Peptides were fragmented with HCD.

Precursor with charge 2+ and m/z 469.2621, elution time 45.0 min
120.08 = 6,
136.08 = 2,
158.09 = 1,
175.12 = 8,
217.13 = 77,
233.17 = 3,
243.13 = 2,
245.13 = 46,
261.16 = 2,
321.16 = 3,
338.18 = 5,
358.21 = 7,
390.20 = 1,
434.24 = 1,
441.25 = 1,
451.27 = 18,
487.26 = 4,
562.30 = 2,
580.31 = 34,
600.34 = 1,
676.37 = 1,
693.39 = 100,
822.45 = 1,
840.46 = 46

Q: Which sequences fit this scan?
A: PFLELYR (99%)

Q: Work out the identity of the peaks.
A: 120.08 is imm(F), 136.08 is imm(Y), 158.09 is y(1)-NH3, 175.12 is y(1), 217.13 is a(2), 233.17 is FL-CO internal, 243.13 is LE internal, 245.13 is b(2), 261.16 is FL internal, 321.16 is y(2)-NH3, 338.18 is y(2), 358.21 is b(3), 390.20 is FLE internal, 434.24 is y(3)-NH3, 451.27 is y(3), 487.26 is b(4), 562.30 is y(4)-H2O, 580.31 is y(4), 600.34 is b(5), 676.37 is y(5)-NH3, 693.39 is y(5), 822.45 is y(6)-H2O, 840.46 is y(6)

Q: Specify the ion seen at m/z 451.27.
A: The peak at m/z 451.27 is assigned to y(3), which represents the last 3 residues (LYR), charge 1+.